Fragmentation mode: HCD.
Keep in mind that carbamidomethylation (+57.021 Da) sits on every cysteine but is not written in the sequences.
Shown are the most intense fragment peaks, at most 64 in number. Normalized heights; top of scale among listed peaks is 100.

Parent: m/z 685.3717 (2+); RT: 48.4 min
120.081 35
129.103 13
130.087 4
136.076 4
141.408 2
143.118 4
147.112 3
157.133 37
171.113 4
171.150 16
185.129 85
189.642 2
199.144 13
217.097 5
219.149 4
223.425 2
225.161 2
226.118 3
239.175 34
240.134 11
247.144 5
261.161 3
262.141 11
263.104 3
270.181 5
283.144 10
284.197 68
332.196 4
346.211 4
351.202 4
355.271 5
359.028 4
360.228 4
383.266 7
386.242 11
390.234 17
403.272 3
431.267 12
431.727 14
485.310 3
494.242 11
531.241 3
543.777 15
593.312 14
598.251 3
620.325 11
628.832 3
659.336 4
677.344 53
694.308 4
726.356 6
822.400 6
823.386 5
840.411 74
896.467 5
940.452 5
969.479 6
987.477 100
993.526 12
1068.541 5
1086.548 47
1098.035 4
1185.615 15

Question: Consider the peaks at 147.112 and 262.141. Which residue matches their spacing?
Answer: That is a gap of 115.029, so it matches aspartate (D) (residue mass 115.027).

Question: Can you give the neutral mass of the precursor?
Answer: Neutral mass: 1368.729 Da; formula: (m/z − 1.00728) × 2.

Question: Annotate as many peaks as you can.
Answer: y1 +K at 147.112, y2 +D at 262.141, y3 +K at 390.234, y5 +TE at 620.325, y6 +G at 677.344, y7 +Y at 840.411, y8 +F at 987.477, y8^2+ at 494.242, y9 +V at 1086.548, y9^2+ at 543.777, y10 +V at 1185.615, y10^2+ at 593.312, y11^2+ +A at 628.832, b2 +LA at 185.129, b3 +V at 284.197, b4 +V at 383.266, y1-H2O at 129.103, y1-NH3 at 130.087, y6-H2O at 659.336, y7-H2O at 822.400, y7-NH3 at 823.386, y9-H2O at 1068.541, a2 at 157.133, a4 at 355.271, int(AV-CO) at 143.118, int(AV) at 171.113, int(VV-CO) at 171.150, int(VV) at 199.144, int(VF-CO) at 219.149, int(VF) at 247.144, int(AVV) at 270.181, int(VVF) at 346.211, immonium F at 120.081, immonium Y at 136.076

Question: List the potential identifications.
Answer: LAVVFYGTEKDK [secure, 99%]

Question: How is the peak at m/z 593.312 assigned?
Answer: The peak at m/z 593.312 belongs to y10^2+, i.e. the last 10 residues (VVFYGTEKDK), charge 2+.

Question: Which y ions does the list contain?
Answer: y1, y2, y3, y5, y6, y7, y8, y9, y10 and y11.